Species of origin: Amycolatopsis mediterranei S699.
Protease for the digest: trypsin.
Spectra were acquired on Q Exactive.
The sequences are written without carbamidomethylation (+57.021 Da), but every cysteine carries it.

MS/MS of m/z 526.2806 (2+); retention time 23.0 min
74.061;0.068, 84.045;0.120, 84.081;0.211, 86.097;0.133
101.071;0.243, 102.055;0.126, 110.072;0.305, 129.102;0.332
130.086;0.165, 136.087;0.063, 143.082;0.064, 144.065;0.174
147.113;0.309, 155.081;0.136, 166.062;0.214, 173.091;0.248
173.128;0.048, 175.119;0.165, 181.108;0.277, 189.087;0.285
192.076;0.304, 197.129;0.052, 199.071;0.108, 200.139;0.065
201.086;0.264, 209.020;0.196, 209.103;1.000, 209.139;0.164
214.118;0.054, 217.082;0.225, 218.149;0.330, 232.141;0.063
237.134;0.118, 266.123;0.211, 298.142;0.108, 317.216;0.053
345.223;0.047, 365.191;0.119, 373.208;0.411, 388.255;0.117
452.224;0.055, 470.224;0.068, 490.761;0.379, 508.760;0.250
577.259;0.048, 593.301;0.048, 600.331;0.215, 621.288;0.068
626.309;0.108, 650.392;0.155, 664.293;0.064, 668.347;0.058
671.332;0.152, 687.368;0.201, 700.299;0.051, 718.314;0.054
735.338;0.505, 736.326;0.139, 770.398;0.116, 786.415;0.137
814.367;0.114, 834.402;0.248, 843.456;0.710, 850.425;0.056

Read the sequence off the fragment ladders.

Precursor at m/z 526.2806 and 2+, hence neutral mass 1050.547 Da.

y series read C-terminus first; origin at water plus a proton (19.018):
y1 147.113: +128.095 = K
y2 218.149: +71.036 = A
y3 317.216: +99.067 = V
y4 388.255: +71.039 = A
y6 600.331: +212.076 = tentatively D + P, order unknown
y7 687.368: +87.037 = S
y? 843.456: +156.088 = tentatively R, or G + V, order unknown
Remainder from the last y ion to MH+: 208.10 = tentatively A + H, order unknown

Beginning at a proton (1.007), read the b ions from the N-terminus:
b2 209.103: +208.096 = tentatively A + H, order unknown
b3 266.123: +57.020 = G
b4 365.191: +99.068 = V
b5 452.224: +87.033 = S
b7 664.293: +212.069 = tentatively D + P, order unknown
b8 735.338: +71.045 = A
b9 834.402: +99.064 = V
What remains between the final b ion and the whole peptide (MH+, less water)? 199.14 = tentatively A + K, order unknown

The steps fix <gap 208.096>GVS<gap 212.069>AVAK, where a mass stands for residues that they leave open.

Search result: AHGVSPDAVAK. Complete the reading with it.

AH accounts for the 208.096 gap (calc. 208.096).
PD accounts for the 212.069 gap (calc. 212.080).
Calculated mass 1050.546 Da; observed 1050.547 Da.

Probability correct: 99%
Explained peaks:
209.103 b2
843.456 y9
735.338 b8
490.761 y10^2
129.102 y1-H2O
218.149 y2
147.113 y1
110.072 imm. H
181.108 a2
834.402 b9
600.331 y6
84.081 imm. K-NH3
266.123 b3
687.368 y7
130.086 y1-NH3
365.191 b4
388.255 y4
200.139 y2-H2O
664.293 b7
452.224 b5
317.216 y3